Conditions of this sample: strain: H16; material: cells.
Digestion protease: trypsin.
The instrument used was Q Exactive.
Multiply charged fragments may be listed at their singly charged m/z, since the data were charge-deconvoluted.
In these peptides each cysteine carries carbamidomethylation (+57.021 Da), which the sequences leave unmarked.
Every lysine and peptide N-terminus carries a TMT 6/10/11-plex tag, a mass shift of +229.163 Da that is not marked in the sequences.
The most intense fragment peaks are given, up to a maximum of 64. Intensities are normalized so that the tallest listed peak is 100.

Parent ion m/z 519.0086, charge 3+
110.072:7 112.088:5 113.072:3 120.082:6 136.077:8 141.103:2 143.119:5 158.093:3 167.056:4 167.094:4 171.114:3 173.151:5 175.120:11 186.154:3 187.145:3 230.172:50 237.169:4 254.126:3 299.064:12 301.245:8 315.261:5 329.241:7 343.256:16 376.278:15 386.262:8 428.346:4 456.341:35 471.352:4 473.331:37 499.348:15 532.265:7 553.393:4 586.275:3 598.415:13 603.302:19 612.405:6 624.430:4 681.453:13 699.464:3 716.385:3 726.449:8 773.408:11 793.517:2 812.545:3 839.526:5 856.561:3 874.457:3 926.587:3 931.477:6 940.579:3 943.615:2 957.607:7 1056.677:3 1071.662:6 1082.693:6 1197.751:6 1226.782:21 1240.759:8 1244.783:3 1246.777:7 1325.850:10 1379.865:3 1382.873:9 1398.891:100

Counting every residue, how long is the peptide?
10 amino acid residues.

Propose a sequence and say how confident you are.
VGLVTLNRPK
Match probability: 99%

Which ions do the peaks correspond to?
y1: 376.278
y2: 473.331
y2^2: 237.169
y5: 856.561
y6: 957.607
y7: 1056.677
y9: 1226.782
b1: 329.241
b2: 386.262
b3: 499.348
b4: 598.415
b5: 699.464
b6: 812.545
b7: 926.587
b8: 1082.693
y3-NH3: 612.405
y4-NH3: 726.449
y6-NH3: 940.579
b5-H2O: 681.453
a1: 301.245
a3: 471.352
imm(R-NH3): 112.088
intact tag: 230.172

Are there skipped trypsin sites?
None present.

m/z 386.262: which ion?
m/z: 386.262 | Ion: b2 | Description: the first 2 residues (VG), charge 1+

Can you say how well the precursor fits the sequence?
Theoretical m/z 519.0080; mass error +1.1 ppm.